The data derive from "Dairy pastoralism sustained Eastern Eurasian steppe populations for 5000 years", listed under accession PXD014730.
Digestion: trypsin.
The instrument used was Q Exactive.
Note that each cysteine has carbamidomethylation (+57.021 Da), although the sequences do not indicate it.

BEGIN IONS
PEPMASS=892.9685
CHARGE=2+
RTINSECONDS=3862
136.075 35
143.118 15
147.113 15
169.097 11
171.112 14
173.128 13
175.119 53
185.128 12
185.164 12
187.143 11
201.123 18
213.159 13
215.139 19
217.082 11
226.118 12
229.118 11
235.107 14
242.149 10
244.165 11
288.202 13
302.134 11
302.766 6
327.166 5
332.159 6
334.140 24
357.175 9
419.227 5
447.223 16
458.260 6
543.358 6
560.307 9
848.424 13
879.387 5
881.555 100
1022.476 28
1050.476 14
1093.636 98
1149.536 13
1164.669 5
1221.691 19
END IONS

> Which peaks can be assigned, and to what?
y1 +R at 175.119 | y2 +I at 288.202 | y5 +ALA at 543.358 | y8 +PQL at 881.555 | y10 +PD at 1093.636 | y11 +A at 1164.669 | y12 +G at 1221.691 | b2 +IT at 215.139 | a2 at 187.143 | int. AP at 169.097 | int. LA at 185.128 | int. TD at 217.082 | int. PQ at 226.118 | int. QL at 242.149

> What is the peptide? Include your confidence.
ITDSM[+15.9949]GAPDPQLALAIR
Confidence: 0.99

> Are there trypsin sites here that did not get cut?
No site was missed.

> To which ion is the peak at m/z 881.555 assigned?
The m/z 881.555 peak is y8, meaning the last 8 residues (PQLALAIR), charge 1+.

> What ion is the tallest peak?
It is y8 at m/z 881.555: the last 8 residues (PQLALAIR), charge 1+.

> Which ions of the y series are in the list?
y1, y2, y5, y8, y10, y11 and y12.